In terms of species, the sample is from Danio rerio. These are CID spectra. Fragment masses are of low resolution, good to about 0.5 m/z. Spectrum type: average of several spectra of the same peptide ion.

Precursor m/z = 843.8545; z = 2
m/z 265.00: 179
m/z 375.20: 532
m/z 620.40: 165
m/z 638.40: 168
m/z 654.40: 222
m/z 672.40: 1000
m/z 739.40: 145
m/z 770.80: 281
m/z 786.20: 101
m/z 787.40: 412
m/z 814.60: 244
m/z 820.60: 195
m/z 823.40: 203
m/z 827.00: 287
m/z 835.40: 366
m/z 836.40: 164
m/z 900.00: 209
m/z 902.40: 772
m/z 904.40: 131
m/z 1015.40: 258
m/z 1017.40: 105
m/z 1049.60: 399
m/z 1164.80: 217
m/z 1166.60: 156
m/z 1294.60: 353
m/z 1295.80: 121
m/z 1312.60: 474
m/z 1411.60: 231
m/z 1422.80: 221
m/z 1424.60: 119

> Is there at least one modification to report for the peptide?
Modifications to report: none.

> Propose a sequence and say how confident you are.
TYEEDFDDPAEVEK [0.99]

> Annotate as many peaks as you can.
b2 at 265.00, y3 at 375.20, b5-H2O at 620.40, b5 at 638.40, y6-H2O at 654.40, y6 at 672.40, y7 at 787.40, y8 at 902.40, b8 at 1015.40, y9 at 1049.60, y10 at 1164.80, b11-H2O at 1294.60, b11 at 1312.60, b12 at 1411.60, y12 at 1422.80

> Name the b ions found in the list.
b2, b5, b8, b11 and b12.

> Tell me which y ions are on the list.
y3, y6, y7, y8, y9, y10 and y12.